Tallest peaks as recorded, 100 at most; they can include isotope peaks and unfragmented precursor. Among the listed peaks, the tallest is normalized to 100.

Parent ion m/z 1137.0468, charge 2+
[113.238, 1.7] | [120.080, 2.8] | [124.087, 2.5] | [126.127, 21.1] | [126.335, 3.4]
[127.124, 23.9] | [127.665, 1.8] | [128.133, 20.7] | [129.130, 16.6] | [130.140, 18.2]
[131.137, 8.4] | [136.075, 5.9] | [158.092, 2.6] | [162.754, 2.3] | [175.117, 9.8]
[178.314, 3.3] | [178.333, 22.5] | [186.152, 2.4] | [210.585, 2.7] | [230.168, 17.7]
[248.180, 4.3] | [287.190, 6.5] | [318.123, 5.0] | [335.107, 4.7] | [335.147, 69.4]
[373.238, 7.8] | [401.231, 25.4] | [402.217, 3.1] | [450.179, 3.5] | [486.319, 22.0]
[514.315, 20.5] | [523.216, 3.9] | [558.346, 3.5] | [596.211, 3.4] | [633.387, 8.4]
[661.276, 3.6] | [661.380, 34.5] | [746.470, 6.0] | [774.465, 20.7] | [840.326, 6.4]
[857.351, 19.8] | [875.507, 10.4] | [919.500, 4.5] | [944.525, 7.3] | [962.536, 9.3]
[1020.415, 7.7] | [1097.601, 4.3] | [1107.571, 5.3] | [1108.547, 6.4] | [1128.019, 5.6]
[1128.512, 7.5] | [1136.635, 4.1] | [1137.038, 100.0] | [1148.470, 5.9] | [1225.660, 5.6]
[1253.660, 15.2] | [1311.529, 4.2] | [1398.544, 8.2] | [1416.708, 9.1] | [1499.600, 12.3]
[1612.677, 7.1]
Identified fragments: prec(2+) at 1137.04 | y2 at 335.15 | b4 at 661.38 | b2 at 401.23 | tag reporter at 127.12 | a3 at 486.32 | tag reporter at 126.13 | tag reporter at 128.13 | b5 at 774.47 | b3 at 514.32 | y6 at 857.35 | tag reporter at 130.14 | tag ion at 230.17 | tag reporter at 129.13 | b9 at 1253.66 | y11 at 1499.60 | b6 at 875.51 | y1 at 175.12 | b7 at 962.54 | b10 at 1416.71 | a4 at 633.39 | tag reporter at 131.14 | y10 at 1398.54 | a2 at 373.24 | y7 at 1020.42 | prec-H2O(2+) isotope at 1128.51 | b7-H2O at 944.53 | y12 at 1612.68 | b1 at 287.19 | y6-NH3 at 840.33 | a5 at 746.47 | imm Y at 136.08 | y8 at 1148.47 | a9 at 1225.66 | prec-H2O(2+) at 1128.02 | y2-NH3 at 318.12 | y9 at 1311.53 | int. PFYD at 523.22 | y3 at 450.18 | y4-NH3 at 596.21 | imm F at 120.08 | y1-NH3 at 158.09
Proposed peptides:
  (tmt)-GNIFLTSYQYPFYDC(cam)R (99%)
PTMs: a TMT 6/10/11-plex tag on the N-terminus and carbamidomethylation on C15; Chemical formula: C103[13C]4H150N23[15N]O29S; Error: -1.6 ppm; Intensity explained: 88%; Cleavages seen: 13 of 15; Source protein: Plexin-B2 (PLXNB2, O15031); Precursor neutral mass: 2272.079 Da; Order not shown by the fragments: P11-Y13

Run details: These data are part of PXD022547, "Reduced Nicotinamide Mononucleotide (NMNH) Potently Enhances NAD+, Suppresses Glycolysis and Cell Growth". Material from Homo sapiens was analysed. Experimental condition: material: cultured cells. Protease: trypsin. Measured on Orbitrap Fusion Lumos (HCD).